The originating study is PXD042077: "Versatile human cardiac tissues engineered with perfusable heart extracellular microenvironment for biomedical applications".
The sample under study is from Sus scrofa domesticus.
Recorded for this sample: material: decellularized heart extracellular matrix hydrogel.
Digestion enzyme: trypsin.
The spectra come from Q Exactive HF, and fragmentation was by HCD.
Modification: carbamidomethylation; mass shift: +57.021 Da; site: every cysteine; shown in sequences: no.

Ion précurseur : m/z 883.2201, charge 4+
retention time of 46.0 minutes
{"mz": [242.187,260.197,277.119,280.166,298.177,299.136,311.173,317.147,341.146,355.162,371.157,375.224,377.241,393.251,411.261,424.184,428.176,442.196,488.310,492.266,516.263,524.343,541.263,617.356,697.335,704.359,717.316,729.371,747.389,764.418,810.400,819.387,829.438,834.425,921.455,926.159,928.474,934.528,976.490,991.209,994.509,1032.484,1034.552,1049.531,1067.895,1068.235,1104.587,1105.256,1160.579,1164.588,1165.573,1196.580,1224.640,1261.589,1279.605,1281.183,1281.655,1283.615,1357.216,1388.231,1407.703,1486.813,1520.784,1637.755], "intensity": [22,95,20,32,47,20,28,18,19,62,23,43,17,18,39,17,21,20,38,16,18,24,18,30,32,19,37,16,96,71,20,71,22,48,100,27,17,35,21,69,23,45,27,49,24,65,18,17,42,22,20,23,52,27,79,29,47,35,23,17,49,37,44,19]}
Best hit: LSQTEPVTLIKDIENQTVLKDDDAVFEIDIK (0.99)
Modifications: none
Elemental formula: C156H257N37O55
From protein: Titin (A0A480SN35)
Residues: 4117-4147
Species: Sus scrofa
Measured neutral mass: 3528.851 Da
Annotation:
242.187: y2-H2O
260.197: y2
277.119: internal FE
280.166: internal PVT-H2O
298.177: internal PVT
299.136: internal SQT-H2O
311.173: b3-H2O
317.147: internal SQT
375.224: y3
411.261: internal PVTL
488.310: y4
524.343: internal PVTLI
541.263: b5-H2O
617.356: y5
704.359: y12^2
747.389: y6-NH3
764.418: y6
934.528: y8
991.209: y26^3
1049.531: y9
1067.895: y28^3
1068.235: y28^3 isotope
1160.579: y20^2
1164.588: y10
1224.640: y21^2
1261.589: y11-H2O
1279.605: y11
1281.183: y22^2
1388.231: y24^2
1407.703: y12
1520.784: y13